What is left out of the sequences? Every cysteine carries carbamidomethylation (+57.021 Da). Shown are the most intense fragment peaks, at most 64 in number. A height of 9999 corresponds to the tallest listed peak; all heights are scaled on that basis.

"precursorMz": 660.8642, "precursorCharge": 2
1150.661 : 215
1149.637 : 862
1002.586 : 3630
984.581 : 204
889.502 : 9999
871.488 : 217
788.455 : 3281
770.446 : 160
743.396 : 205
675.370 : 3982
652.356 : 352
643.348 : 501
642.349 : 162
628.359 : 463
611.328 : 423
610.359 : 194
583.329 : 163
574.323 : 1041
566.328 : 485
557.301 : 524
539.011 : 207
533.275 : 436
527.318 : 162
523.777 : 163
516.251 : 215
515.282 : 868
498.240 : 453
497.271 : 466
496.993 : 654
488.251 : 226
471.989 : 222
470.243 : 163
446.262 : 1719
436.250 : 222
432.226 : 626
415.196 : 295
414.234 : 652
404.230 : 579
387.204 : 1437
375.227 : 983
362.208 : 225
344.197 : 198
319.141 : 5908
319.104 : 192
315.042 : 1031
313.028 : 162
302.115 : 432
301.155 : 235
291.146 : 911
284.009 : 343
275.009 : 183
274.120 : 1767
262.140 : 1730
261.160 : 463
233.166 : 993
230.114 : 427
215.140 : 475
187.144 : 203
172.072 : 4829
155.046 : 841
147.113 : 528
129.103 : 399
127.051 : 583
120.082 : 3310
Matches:
#1 GNFLTLTQAIDK - 0.99
Elemental formula: C59H97N15O19
Calculated mass: 1319.7085 Da
Share of listed intensity explained: 80%
Cleavages seen: 10 of 11
Protein: Leucine--tRNA ligase, cytoplasmic (LARS1, Q9P2J5)
Position in protein: 722-733
Neutral mass: 1319.714 Da
Peak identities: 147.113 is y1 | 262.140 is y2 | 375.227 is y3 | 446.262 is y4 | 574.323 is y5 | 675.370 is y6 | 788.455 is y7 | 889.502 is y8 | 1002.586 is y9 | 172.072 is b2 | 319.141 is b3 | 432.226 is b4 | 533.275 is b5 | 129.103 is y1-H2O | 557.301 is y5-NH3 | 770.446 is y7-H2O | 871.488 is y8-H2O | 436.250 is y8-H2O++ | 984.581 is y9-H2O | 566.328 is y10-H2O++ | 155.046 is b2-NH3 | 302.115 is b3-NH3 | 415.196 is b4-NH3 | 516.251 is b5-NH3 | 291.146 is a3 | 404.230 is a4 | 652.356 is precursor-NH3++ | 187.144 is int. LT-CO | 215.140 is int. LT | 230.114 is int. TQ | 233.166 is int. FL-CO | 261.160 is int. FL | 344.197 is int. FLT-H2O | 362.208 is int. FLT | 414.234 is int. LTQA | 120.082 is imm. F

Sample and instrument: The sample is from Homo sapiens. How were the ions fragmented? By HCD.